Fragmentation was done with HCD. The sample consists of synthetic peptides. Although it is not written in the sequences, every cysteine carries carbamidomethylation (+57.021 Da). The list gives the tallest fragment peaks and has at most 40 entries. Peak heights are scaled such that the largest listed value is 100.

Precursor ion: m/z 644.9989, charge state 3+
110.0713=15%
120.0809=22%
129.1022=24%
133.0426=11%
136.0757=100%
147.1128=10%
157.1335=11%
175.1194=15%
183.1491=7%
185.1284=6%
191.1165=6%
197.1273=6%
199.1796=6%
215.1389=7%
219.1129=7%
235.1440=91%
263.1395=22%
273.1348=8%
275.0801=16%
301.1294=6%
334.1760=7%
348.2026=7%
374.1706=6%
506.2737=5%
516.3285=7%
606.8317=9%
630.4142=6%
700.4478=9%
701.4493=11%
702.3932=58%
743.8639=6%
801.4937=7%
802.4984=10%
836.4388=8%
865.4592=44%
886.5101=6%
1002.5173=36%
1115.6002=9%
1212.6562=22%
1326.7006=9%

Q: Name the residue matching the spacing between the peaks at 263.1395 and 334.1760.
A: Gap: 71.0365 | Match: alanine (A) | Residue mass: 71.0371

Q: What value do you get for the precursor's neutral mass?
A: It is 1931.975 Da, since (m/z − 1.00728) × 3 gives that value.

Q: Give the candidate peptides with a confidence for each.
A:
#1 YVAICNPLHYPVLMSR	0.99

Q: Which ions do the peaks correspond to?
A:
m/z 110.07: Imm-H
m/z 133.04: Imm-C(cam)
m/z 136.08: Imm-Y
m/z 157.13: AI-CO internal
m/z 175.12: y(1)
m/z 185.13: AI internal
m/z 197.13: PV internal
m/z 235.14: a(2)
m/z 263.14: b(2)
m/z 273.13: HY-CO internal
m/z 275.08: CN internal
m/z 301.13: HY internal
m/z 334.18: b(3)
m/z 348.20: PLH internal
m/z 506.27: y(4)
m/z 606.83: y(10)^2
m/z 702.39: y(6)
m/z 743.86: y(12)^2
m/z 865.46: y(7)
m/z 1002.52: y(8)
m/z 1115.60: y(9)
m/z 1212.66: y(10)
m/z 1326.70: y(11)

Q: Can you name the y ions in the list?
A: y1, y4, y6, y7, y8, y9, y10, y11 and y12.

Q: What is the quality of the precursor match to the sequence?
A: The error is -0.1 ppm relative to the theoretical m/z of 644.9989.

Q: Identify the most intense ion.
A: m/z 136.0757 is Imm-Y: the immonium ion of tyrosine.